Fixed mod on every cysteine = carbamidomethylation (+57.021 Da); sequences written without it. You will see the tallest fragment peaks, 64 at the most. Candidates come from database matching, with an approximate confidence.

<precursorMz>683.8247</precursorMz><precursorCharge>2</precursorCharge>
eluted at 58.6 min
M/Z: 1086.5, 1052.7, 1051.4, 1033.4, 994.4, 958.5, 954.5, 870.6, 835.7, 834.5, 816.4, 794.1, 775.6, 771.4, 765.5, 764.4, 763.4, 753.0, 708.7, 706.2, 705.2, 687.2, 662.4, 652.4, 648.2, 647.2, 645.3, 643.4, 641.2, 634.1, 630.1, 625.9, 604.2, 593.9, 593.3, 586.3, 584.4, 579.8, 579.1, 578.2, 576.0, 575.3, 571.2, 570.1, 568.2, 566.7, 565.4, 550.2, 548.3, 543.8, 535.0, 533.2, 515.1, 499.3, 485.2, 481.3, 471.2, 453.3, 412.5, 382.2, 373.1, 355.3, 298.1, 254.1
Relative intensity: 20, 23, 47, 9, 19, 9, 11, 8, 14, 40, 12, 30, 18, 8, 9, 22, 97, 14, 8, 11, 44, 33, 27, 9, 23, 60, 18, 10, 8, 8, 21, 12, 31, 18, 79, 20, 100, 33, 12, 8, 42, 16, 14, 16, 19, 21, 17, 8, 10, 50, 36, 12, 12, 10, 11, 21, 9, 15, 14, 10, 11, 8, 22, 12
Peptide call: DTVGCATPRQVY, 0.99
Modified residues: only the fixed ones | Molecular formula: C57H91N17O20S | Precursor mass error: +0.1 ppm | Matched intensity: 50% | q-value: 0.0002 | From protein: Homocitrate synthase, mitochondrial (lys4, Q9Y823) | Precursor neutral mass: 1365.635 Da
Fragment ions: 763.4 [y6], 593.3 [b11++], 543.8 [b10++], 1051.4 [y9], 705.2 [b7], 576.0 [y10++], 834.5 [y7], 687.2 [b7-H2O], 604.2 [b6], 662.4 [y5], 764.4 [y6 iso1], 298.1 [b3-H2O], 1086.5 [b10], 586.3 [b6-H2O], 994.4 [y8], 645.3 [y5-NH3], 565.4 [y4], 515.1 [b5-H2O], 533.2 [b5], 816.4 [y7-H2O], 373.1 [b4], 706.2 [b7 iso1], 382.2 [y6++], 958.5 [b9]

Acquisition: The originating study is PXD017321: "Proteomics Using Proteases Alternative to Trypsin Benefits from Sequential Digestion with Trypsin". The sample was taken from Schizosaccharomyces pombe OY26. Experimental condition: strain: oy26; material: whole cell lysate; extract: in-gel digest with AspN. Proteolytic enzyme: Asp-N. Run on LTQ Orbitrap Elite, fragmented with CID. Fragment m/z values are accurate only to about 0.5.